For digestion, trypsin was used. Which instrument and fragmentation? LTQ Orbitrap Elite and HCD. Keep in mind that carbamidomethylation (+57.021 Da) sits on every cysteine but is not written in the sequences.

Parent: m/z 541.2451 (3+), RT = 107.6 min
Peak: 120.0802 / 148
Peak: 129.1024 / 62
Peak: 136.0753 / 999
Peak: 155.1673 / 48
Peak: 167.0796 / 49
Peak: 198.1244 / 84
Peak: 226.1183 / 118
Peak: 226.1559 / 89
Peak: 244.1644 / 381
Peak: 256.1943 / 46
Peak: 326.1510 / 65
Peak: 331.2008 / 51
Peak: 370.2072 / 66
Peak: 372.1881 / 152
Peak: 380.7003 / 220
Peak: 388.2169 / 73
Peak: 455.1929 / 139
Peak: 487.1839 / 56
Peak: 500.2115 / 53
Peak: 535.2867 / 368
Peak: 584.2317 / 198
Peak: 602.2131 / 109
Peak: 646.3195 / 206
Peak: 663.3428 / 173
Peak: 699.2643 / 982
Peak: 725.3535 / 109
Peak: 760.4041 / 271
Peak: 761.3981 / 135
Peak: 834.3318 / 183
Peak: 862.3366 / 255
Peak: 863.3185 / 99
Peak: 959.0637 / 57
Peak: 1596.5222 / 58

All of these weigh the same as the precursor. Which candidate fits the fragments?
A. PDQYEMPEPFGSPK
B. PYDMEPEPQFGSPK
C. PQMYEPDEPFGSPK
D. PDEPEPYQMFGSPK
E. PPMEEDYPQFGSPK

E; PPMEEDYPQFGSPK. The b and y ion matches total 4 for A, 8 for B, 5 for C, 4 for D and 12 for E.

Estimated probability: 99%
Peaks accounted for:
immonium F	120.08
y1-H2O	129.10
immonium Y	136.08
int PQ-CO	198.12
int PQ	226.12
y2-H2O	226.16
y2	244.16
b3	326.15
y3	331.20
y4-H2O	370.21
y7-NH3++	372.19
y7++	380.70
y4	388.22
b4	455.19
int PMEE	487.18
y5	535.29
b5	584.23
int PMEED	602.21
y6-NH3	646.32
y6	663.34
b6	699.26
y7	760.40
a7	834.33
b7	862.34